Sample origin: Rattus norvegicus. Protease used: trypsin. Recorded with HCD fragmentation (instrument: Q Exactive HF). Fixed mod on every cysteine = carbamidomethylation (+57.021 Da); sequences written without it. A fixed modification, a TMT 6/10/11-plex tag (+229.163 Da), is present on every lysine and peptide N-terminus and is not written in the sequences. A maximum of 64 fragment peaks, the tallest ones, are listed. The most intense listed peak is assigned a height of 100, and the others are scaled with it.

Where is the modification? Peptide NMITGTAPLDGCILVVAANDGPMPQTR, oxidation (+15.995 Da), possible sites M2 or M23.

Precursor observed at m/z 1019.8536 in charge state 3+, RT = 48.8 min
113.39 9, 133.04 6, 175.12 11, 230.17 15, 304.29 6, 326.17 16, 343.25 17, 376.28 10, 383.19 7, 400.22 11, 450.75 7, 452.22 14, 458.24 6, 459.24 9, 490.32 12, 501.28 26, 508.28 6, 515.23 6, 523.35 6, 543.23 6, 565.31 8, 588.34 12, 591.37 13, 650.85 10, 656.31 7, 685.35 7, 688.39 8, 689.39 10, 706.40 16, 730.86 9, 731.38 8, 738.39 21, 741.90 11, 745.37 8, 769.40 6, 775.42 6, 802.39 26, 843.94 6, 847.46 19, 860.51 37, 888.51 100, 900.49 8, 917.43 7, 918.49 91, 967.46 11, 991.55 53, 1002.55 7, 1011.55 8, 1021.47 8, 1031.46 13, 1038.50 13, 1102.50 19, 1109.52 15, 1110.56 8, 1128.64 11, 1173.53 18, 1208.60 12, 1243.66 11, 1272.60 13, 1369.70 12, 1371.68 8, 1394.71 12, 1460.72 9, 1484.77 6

It sits on M23: NMITGTAPLDGCILVVAANDGPM(+15.99)PQTR. The modification must be on M23, not on M2, to fit y_7+ at 802.39, b_7+ at 918.49 and y_10+ at 1102.50.

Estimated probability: 99%
Annotation:
| m/z | ion |
|---|---|
| 918.49 | b_7+ |
| 501.28 | y_4+ |
| 802.39 | y_7+ |
| 738.39 | y_7-CH4SO+ |
| 1102.50 | y_10+ |
| 847.46 | b_6+ |
| 1173.53 | y_11+ |
| 326.17 | int PLD |
| 230.17 | cleaved tag |
| 1038.50 | y_10-CH4SO+ |
| 1272.60 | y_12+ |
| 1031.46 | y_9+ |
| 588.34 | b_3+ |
| 1208.60 | y_12-CH4SO+ |
| 1128.64 | b_9+ |
| 175.12 | y_1+ |
| 967.46 | y_9-CH4SO+ |
| 1243.66 | b_10+ |
| 689.39 | b_4+ |
| 1460.72 | b_12+ |
| 745.37 | y_6+ |
| 900.49 | b_7-H2O+ |
| 1371.68 | y_13+ |
| 656.31 | int PLDGCI |
| 383.19 | int PLDG |
| 1484.77 | y_14+ |
| 133.04 | imm. C(cam) |
| 543.23 | int PLDGC |